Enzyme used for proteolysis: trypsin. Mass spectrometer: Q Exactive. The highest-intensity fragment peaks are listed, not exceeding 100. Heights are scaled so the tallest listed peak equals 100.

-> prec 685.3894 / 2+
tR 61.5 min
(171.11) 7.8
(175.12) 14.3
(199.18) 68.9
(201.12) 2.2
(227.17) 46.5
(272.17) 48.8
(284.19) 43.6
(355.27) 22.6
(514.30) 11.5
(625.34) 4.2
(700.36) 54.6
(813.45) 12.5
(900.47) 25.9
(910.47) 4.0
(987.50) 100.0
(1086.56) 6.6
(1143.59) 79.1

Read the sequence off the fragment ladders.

The precursor ion at m/z 685.3894 carries charge 2+, so its neutral mass is 1368.764 Da.

y series, C-terminal residue first, counted from water plus a proton (19.018):
y1 175.12: +156.10 = R
y2 272.17: +97.05 = P
y4 514.30: +242.13 = possibly E + L/I, or K + N (order not shown)
y ion 700.36: +186.06 = possibly W, or A + D, or E + G (order not shown)
y ion 813.45: +113.09 = L/I
y ion 900.47: +87.02 = S
y ion 987.50: +87.03 = S
y ion 1086.56: +99.06 = V
y ion 1143.59: +57.03 = G
MH+ minus the last y ion: 226.18 = possibly L/I + L/I

b series, N-terminal residue first, counted from a proton (1.007):
b2 227.17: +226.16 = possibly L/I + L/I
b3 284.19: +57.02 = G

From these steps alone: <226.16>GVSSL<186.06><242.13>PR. Each L may be isoleucine.

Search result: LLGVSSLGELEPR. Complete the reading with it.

226.16 = LL (calculated 226.168)
186.06 = GE (calculated 186.064)
242.13 = LE (calculated 242.127)
Calculated mass 1368.761 Da; observed 1368.764 Da.

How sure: 0.99
Peak identities: 175.12 is y1, 272.17 is y2, 514.30 is y4, 700.36 is y6, 813.45 is y7, 900.47 is y8, 987.50 is y9, 1086.56 is y10, 1143.59 is y11, 227.17 is b2, 284.19 is b3, 199.18 is a2, 171.11 is internal-LG, 201.12 is internal-SL